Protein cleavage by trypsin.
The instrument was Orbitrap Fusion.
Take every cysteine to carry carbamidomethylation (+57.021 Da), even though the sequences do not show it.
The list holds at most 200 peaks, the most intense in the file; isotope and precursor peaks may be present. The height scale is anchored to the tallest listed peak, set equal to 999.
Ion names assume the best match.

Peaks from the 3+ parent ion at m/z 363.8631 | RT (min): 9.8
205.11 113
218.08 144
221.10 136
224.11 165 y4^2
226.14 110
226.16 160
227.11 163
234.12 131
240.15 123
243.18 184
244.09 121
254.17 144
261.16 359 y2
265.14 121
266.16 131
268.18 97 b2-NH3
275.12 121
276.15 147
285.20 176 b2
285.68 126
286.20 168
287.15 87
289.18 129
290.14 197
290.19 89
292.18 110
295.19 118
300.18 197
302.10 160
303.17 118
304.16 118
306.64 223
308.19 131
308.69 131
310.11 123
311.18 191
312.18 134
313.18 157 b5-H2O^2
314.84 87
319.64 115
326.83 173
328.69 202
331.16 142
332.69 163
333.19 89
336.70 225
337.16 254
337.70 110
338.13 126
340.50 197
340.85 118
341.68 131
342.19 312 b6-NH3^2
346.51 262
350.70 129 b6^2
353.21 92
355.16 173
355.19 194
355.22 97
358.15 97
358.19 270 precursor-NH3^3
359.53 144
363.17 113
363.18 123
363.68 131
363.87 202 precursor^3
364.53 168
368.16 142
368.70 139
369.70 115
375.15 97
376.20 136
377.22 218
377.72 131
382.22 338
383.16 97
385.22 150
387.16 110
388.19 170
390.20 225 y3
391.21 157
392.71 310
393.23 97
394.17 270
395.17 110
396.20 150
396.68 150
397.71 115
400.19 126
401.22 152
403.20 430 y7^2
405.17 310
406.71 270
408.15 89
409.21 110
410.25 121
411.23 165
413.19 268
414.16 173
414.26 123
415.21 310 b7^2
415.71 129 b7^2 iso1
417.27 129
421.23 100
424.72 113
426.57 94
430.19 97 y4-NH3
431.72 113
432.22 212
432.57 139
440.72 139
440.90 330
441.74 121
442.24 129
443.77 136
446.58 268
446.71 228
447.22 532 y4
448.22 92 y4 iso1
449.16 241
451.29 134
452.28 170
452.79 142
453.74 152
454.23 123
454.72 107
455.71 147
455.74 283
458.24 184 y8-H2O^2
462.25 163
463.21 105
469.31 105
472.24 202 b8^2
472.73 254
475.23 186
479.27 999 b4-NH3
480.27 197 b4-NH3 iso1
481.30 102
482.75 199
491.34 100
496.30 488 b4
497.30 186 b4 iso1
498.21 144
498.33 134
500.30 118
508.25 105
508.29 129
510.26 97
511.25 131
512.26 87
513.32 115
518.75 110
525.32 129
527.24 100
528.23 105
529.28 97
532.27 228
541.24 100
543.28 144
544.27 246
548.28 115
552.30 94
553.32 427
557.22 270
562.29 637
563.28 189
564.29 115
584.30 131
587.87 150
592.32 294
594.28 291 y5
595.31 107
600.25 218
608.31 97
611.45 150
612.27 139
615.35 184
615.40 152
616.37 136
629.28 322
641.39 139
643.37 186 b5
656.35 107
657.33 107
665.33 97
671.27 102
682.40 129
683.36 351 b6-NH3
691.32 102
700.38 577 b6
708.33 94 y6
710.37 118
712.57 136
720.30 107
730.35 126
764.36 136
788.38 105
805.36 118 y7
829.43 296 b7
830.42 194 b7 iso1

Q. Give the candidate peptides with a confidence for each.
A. RKPNFGENK - firm

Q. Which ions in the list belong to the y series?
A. y2, y3, y4, y5, y6 and y7.

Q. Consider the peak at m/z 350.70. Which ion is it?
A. That's b6^2 at m/z 350.70, in other words the first 6 residues (RKPNFG), charge 2+.

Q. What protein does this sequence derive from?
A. 1,4-dihydroxy-2-naphthoyl-CoA synthase (menB, A0A444VYV8, Flavobacterium anhuiense), residues 266 to 274.

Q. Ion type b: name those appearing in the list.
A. b2, b4, b5, b6, b7 and b8.